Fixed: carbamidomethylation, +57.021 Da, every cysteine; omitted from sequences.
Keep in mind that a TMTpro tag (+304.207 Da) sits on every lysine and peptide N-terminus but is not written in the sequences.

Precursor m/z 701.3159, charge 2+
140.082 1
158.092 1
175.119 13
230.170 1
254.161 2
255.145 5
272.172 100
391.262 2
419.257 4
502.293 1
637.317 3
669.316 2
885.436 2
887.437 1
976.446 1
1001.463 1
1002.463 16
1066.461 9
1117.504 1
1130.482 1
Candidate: NM(+15.99)M(+15.99)CAADPR
ID confidence: 0.90
Also possible: none close
Modifications: oxidation on M2 and oxidation on M3
Molecular formula: C48[13C]7H93N15[15N]2O19S3
Calculated monoisotopic mass: 1400.6171 Da
Precursor error: +0.1 ppm
Neutral mass: 1400.617 Da
Order not fixed by the main ion series: M2-D7
Assignments:
m/z 158.09: y1-NH3
m/z 175.12: y1
m/z 254.16: y2-H2O
m/z 255.15: y2-NH3
m/z 272.17: y2
m/z 391.26: a1
m/z 419.26: b1
m/z 502.29: b2-CH4SO
m/z 669.32: precursor-CH4SO 2+
m/z 1066.46: b7-CH4SO
m/z 1130.48: b7

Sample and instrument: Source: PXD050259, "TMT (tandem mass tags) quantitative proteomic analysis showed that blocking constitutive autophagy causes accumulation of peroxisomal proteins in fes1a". The analysed material came from Arabidopsis thaliana. Sample details: material: seedlings; medium: MS solid medium. Digest: trypsin. Data were collected with HCD fragmentation on Q Exactive HF.